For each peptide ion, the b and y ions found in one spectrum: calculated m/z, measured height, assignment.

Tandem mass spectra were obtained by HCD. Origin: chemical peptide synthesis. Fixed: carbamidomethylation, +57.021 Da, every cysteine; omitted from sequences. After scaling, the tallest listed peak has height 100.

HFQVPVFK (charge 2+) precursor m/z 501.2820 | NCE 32
147.11 44 y1
256.63 5 b4^2+
285.13 56 b2
294.18 72 y2
295.19 8 y5^2+
305.16 18 b5^2+
393.25 5 y3
413.19 25 b3
490.30 76 y4
512.26 100 b4
589.37 11 y5
609.31 10 b5
708.38 39 b6
717.43 17 y6
855.45 6 b7
864.50 32 y7

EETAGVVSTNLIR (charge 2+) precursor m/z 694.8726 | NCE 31
175.12 8 y1
259.09 20 b2
288.20 4 y2
360.14 10 b3
401.29 2 y3
431.18 2 b4
488.20 6 b5
515.33 4 y4
587.27 7 b6
616.38 11 y5
703.41 60 y6
802.48 100 y7
901.55 17 y8
958.57 58 y9
1029.61 21 y10
1130.65 15 y11

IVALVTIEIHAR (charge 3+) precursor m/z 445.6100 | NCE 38
175.12 43 y1
213.16 38 b2
246.16 19 y2
284.20 26 b3
369.72 4 y6^2+
383.21 25 y3
420.24 6 y7^2+
496.30 46 y4
625.34 70 y5
738.43 45 y6
839.47 100 y7
938.54 41 y8
1051.63 3 y9

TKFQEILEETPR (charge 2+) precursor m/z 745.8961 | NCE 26
230.15 55 b2
272.17 15 y2
373.22 20 y3
377.22 25 b3
502.26 20 y4
505.28 5 b4
631.30 30 y5
634.32 10 b5
695.37 20 y11^2+
744.39 50 y6
747.40 15 b6
857.47 35 y7
860.49 10 b7
986.52 40 y8
989.53 10 b8
1114.57 45 y9
1118.57 10 b9
1261.64 100 y10